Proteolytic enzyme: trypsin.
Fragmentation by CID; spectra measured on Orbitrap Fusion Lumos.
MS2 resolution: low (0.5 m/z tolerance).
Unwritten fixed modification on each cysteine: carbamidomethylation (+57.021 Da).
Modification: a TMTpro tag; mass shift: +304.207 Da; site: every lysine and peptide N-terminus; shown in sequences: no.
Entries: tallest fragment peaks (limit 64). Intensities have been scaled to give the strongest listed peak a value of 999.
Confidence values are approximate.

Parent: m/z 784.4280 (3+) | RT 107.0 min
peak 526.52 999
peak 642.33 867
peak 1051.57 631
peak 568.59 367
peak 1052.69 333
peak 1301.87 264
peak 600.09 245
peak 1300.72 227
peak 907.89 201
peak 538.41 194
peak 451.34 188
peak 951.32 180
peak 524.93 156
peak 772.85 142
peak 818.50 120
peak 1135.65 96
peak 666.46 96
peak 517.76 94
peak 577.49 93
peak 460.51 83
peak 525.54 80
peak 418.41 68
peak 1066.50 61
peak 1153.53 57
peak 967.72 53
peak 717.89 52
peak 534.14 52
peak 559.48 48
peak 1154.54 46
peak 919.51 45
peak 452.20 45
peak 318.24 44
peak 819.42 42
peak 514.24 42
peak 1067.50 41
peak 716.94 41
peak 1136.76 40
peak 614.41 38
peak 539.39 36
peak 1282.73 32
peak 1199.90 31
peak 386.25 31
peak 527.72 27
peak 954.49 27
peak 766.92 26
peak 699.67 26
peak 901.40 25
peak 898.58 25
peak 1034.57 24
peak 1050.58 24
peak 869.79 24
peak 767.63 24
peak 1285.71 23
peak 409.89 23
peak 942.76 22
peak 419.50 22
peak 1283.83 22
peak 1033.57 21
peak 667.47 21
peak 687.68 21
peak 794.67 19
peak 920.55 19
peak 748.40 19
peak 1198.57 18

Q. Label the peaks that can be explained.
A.
y1	451.34
y2	538.41
y3	666.46
y5	954.49
y6	1051.57
y6^2	526.52
y7	1198.57
y7^2	600.09
y8	1285.71
y9^2	716.94
y10^2	767.63
y14^2	967.72
b1	418.41
b3	614.41
b5	818.50
b6^2	460.51
b7	1066.50
b8	1153.53
b8^2	577.49
b9	1300.72
b13^2	907.89
b14^2	951.32
y6-18	1033.57
y6-17	1034.57
b7-18^2	524.93
b8-18	1135.65
b8-18^2	568.59
b9-18	1282.73
b9-18^2	642.33
b13-18^2	898.58
b1 isotope	419.50
y1 isotope	452.20
y2 isotope	539.39
y3 isotope	667.47
b5 isotope	819.42
y6 isotope	1052.69
b7 isotope	1067.50
b8-18 isotope	1136.76
b8 isotope	1154.54
b9-18 isotope	1283.83

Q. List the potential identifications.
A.
  LPVGFTFSFPCQQSK	99%

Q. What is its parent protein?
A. Hexokinase-1 (HK1, P19367), residues 148 to 162.